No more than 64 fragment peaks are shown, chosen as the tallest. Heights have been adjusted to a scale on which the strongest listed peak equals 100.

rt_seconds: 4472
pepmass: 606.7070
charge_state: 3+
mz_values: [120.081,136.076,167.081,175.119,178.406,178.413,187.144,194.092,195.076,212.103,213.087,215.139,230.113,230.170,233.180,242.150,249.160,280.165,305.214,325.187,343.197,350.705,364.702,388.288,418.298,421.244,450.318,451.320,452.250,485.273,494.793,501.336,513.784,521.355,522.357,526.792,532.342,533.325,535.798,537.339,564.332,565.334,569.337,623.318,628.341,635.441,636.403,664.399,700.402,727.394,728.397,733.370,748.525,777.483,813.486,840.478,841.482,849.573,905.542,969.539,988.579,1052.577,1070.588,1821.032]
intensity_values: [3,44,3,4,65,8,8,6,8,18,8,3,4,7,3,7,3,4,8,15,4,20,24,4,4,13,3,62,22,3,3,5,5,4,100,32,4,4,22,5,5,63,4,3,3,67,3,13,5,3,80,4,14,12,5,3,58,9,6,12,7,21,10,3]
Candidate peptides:
1. [TMTpro]-M[Oxidation]IYLQTLLAK[TMTpro] [firm, 99%]
PTMs: a TMTpro tag on the N-terminus, oxidation on M1 and a TMTpro tag on K10
Elemental formula: C72[13C]14H146N14[15N]4O21S
Calculated mass: 1817.0982 Da
Precursor error: +0.5 ppm
Matched intensity: 69%
Cleavages seen: 9 of 9
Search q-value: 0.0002
From protein: Breakpoint cluster region protein (BCR, P11274)
Location: 56-65
Species: Homo sapiens
Measured neutral mass: 1817.099 Da
Matched peaks: Y immonium 136.08 | int(TL-CO) 187.14 | int(QT-H2O) 212.10 | int(TL) 215.14 | int(QT) 230.11 | int(LQ) 242.15 | intact tag 305.21 | int(LQT-H2O) 325.19 | int(LQT) 343.20 | y1 451.32 | b1 452.25 | b2-CH4SO 501.34 | y2 522.36 | a2 537.34 | b2 565.33 | y3 635.44 | b3-CH4SO 664.40 | a3 700.40 | b3 728.40 | y4 748.53 | b4-CH4SO 777.48 | a4 813.49 | b4 841.48 | y5 849.57 | b5-CH4SO 905.54 | b5 969.54 | b6-H2O 1052.58 | b6 1070.59

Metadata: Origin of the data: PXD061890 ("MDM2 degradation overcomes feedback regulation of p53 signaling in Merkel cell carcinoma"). Sampled organism(s): Homo sapiens. Enzyme: trypsin. Spectra were acquired by HCD fragmentation; the instrument was Orbitrap Fusion Lumos.